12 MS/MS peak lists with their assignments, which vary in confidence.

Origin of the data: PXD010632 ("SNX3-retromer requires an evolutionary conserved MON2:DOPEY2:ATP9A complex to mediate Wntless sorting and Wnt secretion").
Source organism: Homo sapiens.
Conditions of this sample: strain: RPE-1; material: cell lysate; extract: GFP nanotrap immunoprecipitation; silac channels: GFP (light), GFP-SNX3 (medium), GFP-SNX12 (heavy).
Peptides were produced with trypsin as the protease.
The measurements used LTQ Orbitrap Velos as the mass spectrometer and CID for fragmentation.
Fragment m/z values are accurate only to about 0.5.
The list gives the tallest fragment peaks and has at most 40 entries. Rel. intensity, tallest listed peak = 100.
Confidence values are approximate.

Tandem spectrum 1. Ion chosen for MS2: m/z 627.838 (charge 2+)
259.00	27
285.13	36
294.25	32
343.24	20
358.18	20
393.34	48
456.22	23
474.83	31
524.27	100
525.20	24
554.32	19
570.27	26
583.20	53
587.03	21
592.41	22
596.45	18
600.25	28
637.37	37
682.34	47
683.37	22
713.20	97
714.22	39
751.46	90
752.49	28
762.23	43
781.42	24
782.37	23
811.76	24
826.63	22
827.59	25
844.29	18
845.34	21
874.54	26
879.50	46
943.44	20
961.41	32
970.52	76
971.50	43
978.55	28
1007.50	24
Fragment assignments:
294.25 y2+
393.34 y3+
524.27 y4+
637.37 y5+
751.46 y6+
879.50 y7+
978.55 y8+
961.41 b8+
259.00 b2-H2O+
358.18 b3-H2O+
600.25 b5-H2O+
844.29 b7-H2O+
845.34 b7-NH3+
943.44 b8-H2O+
525.20 y4+ isotope
752.49 y6+ isotope
Candidate sequences:
#1 EM(ox)VQNLMVLR(+6), almost certain
Calculated mass: 1253.6567 Da | Cleavages seen: 7 of 9 | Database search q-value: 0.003 | From protein: Glucose-6-phosphate 1-dehydrogenase (G6PD, P11413) | Protein positions: 206-215 | Order taken from the database: E1-M2, L9-R10

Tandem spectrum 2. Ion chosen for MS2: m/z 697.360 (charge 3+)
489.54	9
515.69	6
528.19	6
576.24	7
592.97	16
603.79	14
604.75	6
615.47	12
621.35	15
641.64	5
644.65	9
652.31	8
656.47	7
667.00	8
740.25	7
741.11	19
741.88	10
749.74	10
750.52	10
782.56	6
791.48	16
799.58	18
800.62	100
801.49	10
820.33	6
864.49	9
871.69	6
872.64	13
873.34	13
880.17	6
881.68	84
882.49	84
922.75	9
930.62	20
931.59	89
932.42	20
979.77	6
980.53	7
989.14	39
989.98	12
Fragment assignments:
489.54 y4+
576.24 y5+
791.48 y7+
592.97 y10++
800.62 y13++
881.68 y14++
931.59 y15++
989.14 y16++
Candidate sequences:
#1 LDVYTQWHQQSQSTK(+8)PK(+8), almost certain
Calculated mass: 2089.0564 Da | Cleavages seen: 8 of 16 | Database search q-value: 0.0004 | From protein: Palladin (PALLD, Q8WX93) | Protein positions: 1323-1339 | Order taken from the database: T5-W7, H8-Q10, S11-Q12, T14-K17

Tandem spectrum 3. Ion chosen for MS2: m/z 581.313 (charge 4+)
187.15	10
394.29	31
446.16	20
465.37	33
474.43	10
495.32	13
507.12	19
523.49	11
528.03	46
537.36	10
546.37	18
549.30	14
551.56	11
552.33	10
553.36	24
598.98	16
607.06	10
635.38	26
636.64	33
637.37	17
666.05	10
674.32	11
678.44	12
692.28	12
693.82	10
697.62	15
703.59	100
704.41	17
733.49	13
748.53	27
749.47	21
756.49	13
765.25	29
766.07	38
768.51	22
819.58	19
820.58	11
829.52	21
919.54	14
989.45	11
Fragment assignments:
446.16 y4+
394.29 y6++
989.45 y8+
495.32 y8++
765.25 y13++
829.52 y14++
636.64 y16+++
703.59 y18+++
528.03 b5+
474.43 b13+++
768.51 b14++
756.49 y13-H2O++
187.15 a2+
Candidate sequences:
#1 DVSLLHKPTTQISDFH(cam)VATR, more likely than not
#2 DVSLLHKPTTQISD(cam)FHVATR, less likely

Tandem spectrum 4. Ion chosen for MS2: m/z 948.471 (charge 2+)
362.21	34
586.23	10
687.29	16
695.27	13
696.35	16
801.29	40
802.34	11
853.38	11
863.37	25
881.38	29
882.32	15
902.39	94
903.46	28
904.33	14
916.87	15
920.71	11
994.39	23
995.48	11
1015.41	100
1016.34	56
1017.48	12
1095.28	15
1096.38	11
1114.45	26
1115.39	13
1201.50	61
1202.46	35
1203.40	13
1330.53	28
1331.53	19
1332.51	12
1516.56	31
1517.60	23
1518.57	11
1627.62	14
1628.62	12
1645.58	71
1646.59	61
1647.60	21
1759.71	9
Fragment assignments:
586.23 y5+
687.29 y6+
801.29 y7+
902.39 y8+
1015.41 y9+
1114.45 y10+
1201.50 y11+
1330.53 y12+
1516.56 y13+
1645.58 y14+
695.27 b5+
881.38 b7+
994.39 b8+
1627.62 y14-H2O+
362.21 b3-H2O+
863.37 b7-H2O+
853.38 a7+
802.34 y7+ isotope
882.32 b7+ isotope
903.46 y8+ isotope
995.48 b8+ isotope
1016.34 y9+ isotope
1115.39 y10+ isotope
1202.46 y11+ isotope
1331.53 y12+ isotope
1517.60 y13+ isotope
1646.59 y14+ isotope
Candidate sequences:
#1 HIEWESVLTNTAGC(cam)LR(+10), almost certain
Calculated mass: 1894.9235 Da | Cleavages seen: 10 of 15 | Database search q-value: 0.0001 | From protein: Catenin delta-1 (CTNND1, O60716) | Protein positions: 520-535 | Order taken from the database: H1-I2, A12-R16

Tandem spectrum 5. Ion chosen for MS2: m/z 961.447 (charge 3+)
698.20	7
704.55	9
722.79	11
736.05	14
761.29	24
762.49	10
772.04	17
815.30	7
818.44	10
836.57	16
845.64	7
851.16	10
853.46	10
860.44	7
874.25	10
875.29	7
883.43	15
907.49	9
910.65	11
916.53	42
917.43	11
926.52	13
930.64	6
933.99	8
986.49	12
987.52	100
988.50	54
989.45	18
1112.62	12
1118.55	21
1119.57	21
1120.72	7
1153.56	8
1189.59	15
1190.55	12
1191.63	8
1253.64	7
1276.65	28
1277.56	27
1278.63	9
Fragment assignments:
761.29 y6+
987.52 y8+
1118.55 y9+
1189.59 y10+
1276.65 y11+
736.05 b11++
907.49 b7-NH3+ or y22+++
988.50 y8+ isotope
1190.55 y10+ isotope
1277.56 y11+ isotope
Candidate sequences:
#1 YPDHM(ox)K(+8)QHDFFK(+8)SAMPEGYVQER(+10), highly likely
Calculated mass: 2881.3162 Da | Cleavages seen: 6 of 22 | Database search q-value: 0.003 | From protein: Green fluorescent protein (GFP, P42212) | Protein positions: 74-96 | Order taken from the database: Y1-F11, P16-E17, G18-R23

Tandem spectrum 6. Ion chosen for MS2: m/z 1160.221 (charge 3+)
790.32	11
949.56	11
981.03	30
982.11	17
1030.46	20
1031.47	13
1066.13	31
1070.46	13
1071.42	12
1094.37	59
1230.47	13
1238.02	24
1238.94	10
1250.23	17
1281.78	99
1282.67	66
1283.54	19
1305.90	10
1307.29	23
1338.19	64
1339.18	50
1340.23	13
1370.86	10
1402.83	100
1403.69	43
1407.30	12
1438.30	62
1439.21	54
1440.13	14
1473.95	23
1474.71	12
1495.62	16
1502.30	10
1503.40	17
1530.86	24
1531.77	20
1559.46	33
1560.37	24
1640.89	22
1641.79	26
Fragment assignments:
981.03 y16++
1030.46 y17++
1066.13 y18++
1238.02 y21++
1281.78 y22++
1338.19 y23++
1402.83 y24++
1438.30 y25++
1473.95 y26++
1502.30 y27++
1530.86 y28++
1559.46 y29++
1640.89 y30++
1094.37 y30+++
Candidate sequences:
#1 VVYGGGAAEISC(cam)ALAVSQEADK(+8)C(cam)PTLEQYAM(ox)R(+10), highly likely
Calculated mass: 3477.6333 Da | Cleavages seen: 13 of 31 | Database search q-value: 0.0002 | From protein: T-complex protein 1 subunit epsilon (CCT5, P48643) | Protein positions: 418-449 | Order taken from the database: C12-L14, S17-R32

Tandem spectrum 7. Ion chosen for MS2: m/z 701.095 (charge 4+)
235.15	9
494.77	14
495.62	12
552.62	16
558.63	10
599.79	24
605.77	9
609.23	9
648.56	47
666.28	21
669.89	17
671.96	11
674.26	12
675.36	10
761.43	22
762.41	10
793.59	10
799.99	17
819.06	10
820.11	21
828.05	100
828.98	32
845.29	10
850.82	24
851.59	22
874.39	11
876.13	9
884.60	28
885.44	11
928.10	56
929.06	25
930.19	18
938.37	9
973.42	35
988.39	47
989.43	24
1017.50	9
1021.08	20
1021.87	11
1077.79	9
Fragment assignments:
605.77 y10++
828.05 y15++
552.62 y15+++
928.10 y17++
1021.08 y18++
1077.79 y19++
648.56 b6+
761.43 b7+
235.15 b2-NH3+
1017.50 b9-NH3+
884.60 y16++ or b17-H2O++
762.41 b7+ isotope
Candidate sequences:
#1 NHPSVIIWSLGNESGHGANH(cam)DALYR, less likely
#2 NHPSVIIWSLGNESGHGANHD(cam)ALYR, less likely
#3 NHPSVIIWSLGNESGH(cam)GANHDALYR, less likely

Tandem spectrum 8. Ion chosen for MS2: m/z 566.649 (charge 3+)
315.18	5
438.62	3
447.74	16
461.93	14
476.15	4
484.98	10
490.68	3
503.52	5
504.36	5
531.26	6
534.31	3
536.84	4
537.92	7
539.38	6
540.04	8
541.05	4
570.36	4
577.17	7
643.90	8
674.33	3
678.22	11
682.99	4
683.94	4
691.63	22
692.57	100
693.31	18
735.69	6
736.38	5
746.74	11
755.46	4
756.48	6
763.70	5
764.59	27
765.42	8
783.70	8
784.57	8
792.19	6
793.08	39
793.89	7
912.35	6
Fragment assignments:
756.48 y7+
570.36 y12++
643.90 y13++
692.57 y14++
461.93 y14+++
764.59 y16++
793.08 y17++
315.18 b4+
Candidate sequences:
#1 LGGSPFGPAGTGK(+4)TESVK(+4), highly likely
Calculated mass: 1696.9236 Da | Cleavages seen: 6 of 17 | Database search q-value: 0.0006 | From protein: Cytoplasmic dynein 1 heavy chain 1 (DYNC1H1, Q14204) | Protein positions: 1900-1917 | Order taken from the database: G3-S4, G7-T11, G12-K18

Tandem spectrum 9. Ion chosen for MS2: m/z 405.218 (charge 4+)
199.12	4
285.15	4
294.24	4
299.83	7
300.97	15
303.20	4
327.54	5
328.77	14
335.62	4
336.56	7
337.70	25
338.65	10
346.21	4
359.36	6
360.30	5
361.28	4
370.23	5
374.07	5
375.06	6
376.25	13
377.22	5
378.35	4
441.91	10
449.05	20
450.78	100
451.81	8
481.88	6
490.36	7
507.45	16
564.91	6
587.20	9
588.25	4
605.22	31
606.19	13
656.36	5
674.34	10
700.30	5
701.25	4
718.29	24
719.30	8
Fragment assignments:
674.34 y6+
337.70 y6++
450.78 y8++
300.97 y8+++
564.91 y10++
605.22 b5+
718.29 b6+
376.25 y3-NH3+
656.36 y6-H2O+
441.91 y8-H2O++
374.07 b3-NH3+
700.30 b6-H2O+
507.45 y9++ or b9-H2O++
587.20 y5+ or b5-H2O+
377.22 y3-NH3+ isotope
606.19 b5+ isotope
719.30 b6+ isotope
Candidate sequences:
#1 QFDVDILISGHTHK(+8), highly likely
Calculated mass: 1616.8402 Da | Cleavages seen: 4 of 13 | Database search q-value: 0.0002 | From protein: Vacuolar protein sorting-associated protein 29 (VPS29, Q9UBQ0) | Protein positions: 105-118 | Order taken from the database: Q1-V4, S9-K14

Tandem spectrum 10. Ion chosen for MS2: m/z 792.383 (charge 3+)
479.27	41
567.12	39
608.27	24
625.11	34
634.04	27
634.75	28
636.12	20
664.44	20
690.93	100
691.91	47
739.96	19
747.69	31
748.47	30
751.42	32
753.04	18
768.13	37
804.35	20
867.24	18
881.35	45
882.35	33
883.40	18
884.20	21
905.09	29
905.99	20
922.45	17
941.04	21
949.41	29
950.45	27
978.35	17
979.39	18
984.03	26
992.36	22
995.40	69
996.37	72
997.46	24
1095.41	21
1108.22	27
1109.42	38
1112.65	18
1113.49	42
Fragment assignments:
479.27 y4+
608.27 y5+
768.13 y6+
881.35 y7+
995.40 y8+
905.09 y16++
1095.41 y19++
567.12 b5+
1109.42 b10+
634.75 b12++
690.93 b13++
747.69 b14++
804.35 b15++
884.20 b16++
992.36 b18++
1113.49 b20++
978.35 y8-NH3+
949.41 b9+ or b17++
882.35 y7+ isotope
Candidate sequences:
#1 GEMSR(+6)PGEVC(cam)SALNLC(cam)ESLQK(+4), almost certain
Calculated mass: 2374.1324 Da | Cleavages seen: 11 of 20 | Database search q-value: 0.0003 | From protein: Prosaposin (PSAP, P07602) | Protein positions: 123-143 | Order taken from the database: G1-E2, M3-R5, P6-C10, S11-A12, L19-Q20

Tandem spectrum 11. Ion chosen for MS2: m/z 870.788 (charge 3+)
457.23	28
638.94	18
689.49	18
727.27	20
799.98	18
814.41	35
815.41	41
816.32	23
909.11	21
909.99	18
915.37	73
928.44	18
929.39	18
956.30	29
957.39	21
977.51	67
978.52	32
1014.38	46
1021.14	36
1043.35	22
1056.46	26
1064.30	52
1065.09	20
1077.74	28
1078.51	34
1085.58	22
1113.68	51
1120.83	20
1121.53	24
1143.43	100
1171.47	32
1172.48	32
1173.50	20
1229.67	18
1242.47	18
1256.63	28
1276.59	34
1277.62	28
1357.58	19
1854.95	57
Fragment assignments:
457.23 y4+
815.41 y7+
928.44 y8+
1043.35 y9+
1171.47 y11+
1242.47 y12+
909.11 y17++
1064.30 y20++
1120.83 y21++
1021.14 b20++
1077.74 b21++
816.32 y7+ isotope
Candidate sequences:
#1 SAVLISSK(+8)PGC(cam)FIAGADINMLAAC(cam)K(+8), highly likely
Calculated mass: 2609.3350 Da | Cleavages seen: 10 of 24 | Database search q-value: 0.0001 | From protein: Trifunctional enzyme subunit alpha, mitochondrial (HADHA, P40939) | Protein positions: 87-111 | Order taken from the database: S1-L4, S6-K8, P9-I13, G15-A16, N19-M20, A22-K25

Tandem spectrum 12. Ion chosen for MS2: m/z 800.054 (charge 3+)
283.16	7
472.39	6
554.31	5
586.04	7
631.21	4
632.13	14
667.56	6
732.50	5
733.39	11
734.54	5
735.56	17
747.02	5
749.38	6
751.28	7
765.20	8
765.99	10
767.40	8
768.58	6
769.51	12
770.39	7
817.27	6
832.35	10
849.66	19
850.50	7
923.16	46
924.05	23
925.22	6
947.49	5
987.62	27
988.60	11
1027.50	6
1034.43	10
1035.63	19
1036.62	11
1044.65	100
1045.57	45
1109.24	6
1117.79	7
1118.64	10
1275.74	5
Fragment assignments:
733.39 y6+
832.35 y7+
947.49 y8+
1034.43 y9+
735.56 y13++
849.66 y15++
923.16 y16++
987.62 y17++
1044.65 y18++
554.31 b4+
1035.63 y18-H2O++
283.16 a2+
734.54 y6+ isotope
Candidate sequences:
#1 YFNEFLDGELK(+8)SDVFTNSEK(+8), almost certain
Calculated mass: 2397.1347 Da | Cleavages seen: 9 of 19 | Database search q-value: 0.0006 | From protein: Exocyst complex component 5 (EXOC5, O00471) | Protein positions: 136-155 | Order taken from the database: Y1-F2, L6-D7, G8-K11, F15-K20